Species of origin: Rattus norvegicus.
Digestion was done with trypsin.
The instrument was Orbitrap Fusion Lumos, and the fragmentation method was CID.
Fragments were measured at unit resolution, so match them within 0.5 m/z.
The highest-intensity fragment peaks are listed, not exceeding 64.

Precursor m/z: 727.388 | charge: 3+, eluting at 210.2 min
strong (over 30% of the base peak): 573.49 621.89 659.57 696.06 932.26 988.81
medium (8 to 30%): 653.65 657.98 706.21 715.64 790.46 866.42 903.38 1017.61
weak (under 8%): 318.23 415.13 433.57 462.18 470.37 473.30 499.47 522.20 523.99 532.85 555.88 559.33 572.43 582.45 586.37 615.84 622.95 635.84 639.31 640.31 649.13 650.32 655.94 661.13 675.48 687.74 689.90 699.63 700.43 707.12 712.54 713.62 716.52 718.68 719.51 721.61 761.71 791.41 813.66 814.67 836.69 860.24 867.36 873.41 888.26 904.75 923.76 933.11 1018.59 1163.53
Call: [+229.1629]-NQSFC[+57.0215]PTVNLDK[+229.1629]LW
Certainty: 99%
Calculated monoisotopic mass: 2179.1502 Da
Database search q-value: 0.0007
Residues the ladder does not order: N1-S3, P6-T7
Assigned peaks: y2 at 318.23, b7^2 at 532.85, b3 at 559.33, b8-H2O^2 at 573.49, b9^2 at 639.31, y9^2 at 657.98, y3 at 675.48, b10^2 at 696.06, b4 at 706.21, b4+i at 707.12, y4 at 790.46, y4+i at 791.41, b5 at 866.42, b5+i at 867.36, y5 at 903.38, b12^2 at 932.26, b13^2 at 988.81, y6 at 1017.61, y6+i at 1018.59, b8 at 1163.53